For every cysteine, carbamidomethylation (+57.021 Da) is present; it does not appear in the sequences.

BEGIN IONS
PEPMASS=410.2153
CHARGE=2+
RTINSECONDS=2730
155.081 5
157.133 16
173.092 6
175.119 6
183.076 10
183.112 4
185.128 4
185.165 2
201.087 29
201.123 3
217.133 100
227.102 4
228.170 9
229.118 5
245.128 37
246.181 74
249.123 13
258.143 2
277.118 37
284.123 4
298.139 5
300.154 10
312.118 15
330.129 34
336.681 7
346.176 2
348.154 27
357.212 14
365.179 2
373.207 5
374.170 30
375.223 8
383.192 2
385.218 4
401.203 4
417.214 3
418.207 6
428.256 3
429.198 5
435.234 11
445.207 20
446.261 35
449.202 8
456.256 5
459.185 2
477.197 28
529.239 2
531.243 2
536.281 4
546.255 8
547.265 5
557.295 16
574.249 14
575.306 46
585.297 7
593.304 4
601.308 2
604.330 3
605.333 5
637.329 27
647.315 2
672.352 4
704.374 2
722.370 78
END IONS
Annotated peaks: 173.092 -> int EA-CO, 183.076 -> int EA-H2O, 201.087 -> int EA, 201.123 -> int EV-CO, 217.133 -> a2, 228.170 -> y2-H2O, 229.118 -> int EV, 245.128 -> b2, 246.181 -> y2, 249.123 -> int FE-CO, 277.118 -> int FE, 300.154 -> int AEV, 312.118 -> int EAE-H2O, 330.129 -> int EAE, 346.176 -> a3, 348.154 -> int FEA, 357.212 -> y3-H2O, 374.170 -> b3, 375.223 -> y3, 417.214 -> a4, 429.198 -> int EAEV, 445.207 -> b4, 446.261 -> y4, 477.197 -> int FEAE, 546.255 -> a5, 557.295 -> y5-H2O, 574.249 -> b5, 575.306 -> y5, 722.370 -> y6
Putative peptide: PFEAEVK 80%
Observed mass: 818.416 Da

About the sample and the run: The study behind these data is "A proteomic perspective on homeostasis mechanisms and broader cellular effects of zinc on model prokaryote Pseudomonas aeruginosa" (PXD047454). The sample was prepared from Pseudomonas aeruginosa PAO1. Experimental condition: material: cells; medium: M9 minimal medium; time: 16 h (mid-log phase). The enzyme used for digestion was trypsin. Recorded on Q Exactive.